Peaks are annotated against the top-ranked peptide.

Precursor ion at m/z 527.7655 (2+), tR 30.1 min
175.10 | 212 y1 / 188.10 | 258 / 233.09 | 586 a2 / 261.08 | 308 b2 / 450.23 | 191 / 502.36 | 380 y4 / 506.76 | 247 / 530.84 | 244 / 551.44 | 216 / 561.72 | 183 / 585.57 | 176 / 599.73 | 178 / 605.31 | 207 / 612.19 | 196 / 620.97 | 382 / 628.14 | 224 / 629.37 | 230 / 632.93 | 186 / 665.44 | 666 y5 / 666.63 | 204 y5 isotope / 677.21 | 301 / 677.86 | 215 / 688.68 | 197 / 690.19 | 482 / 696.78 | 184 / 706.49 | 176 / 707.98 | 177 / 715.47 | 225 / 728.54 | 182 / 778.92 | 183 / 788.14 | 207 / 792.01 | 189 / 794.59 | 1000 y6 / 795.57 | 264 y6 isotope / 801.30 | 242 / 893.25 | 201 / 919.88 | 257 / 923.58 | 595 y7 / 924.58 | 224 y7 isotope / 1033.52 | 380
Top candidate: MEEYTLLR
Reliability: 99%
Monoisotopic mass: 1053.5165 Da
Precursor error: -0.0 ppm
From protein: Probable protease SohB (sohB, P57370)
Neutral mass: 1053.516 Da
Order not shown by the fragments: T5-L7

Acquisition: Biological source: Buchnera aphidicola str. APS (Acyrthosiphon pisum). Sample details: strain: APS (symbiont of Acyrthosiphon pisum); material: Buchnera cells isolated from pea aphids; host: Acyrthosiphon pisum line LSR1, 4th instar. The sample was digested using trypsin. These spectra were measured on Orbitrap Fusion. Fragment m/z values are accurate only to about 0.5.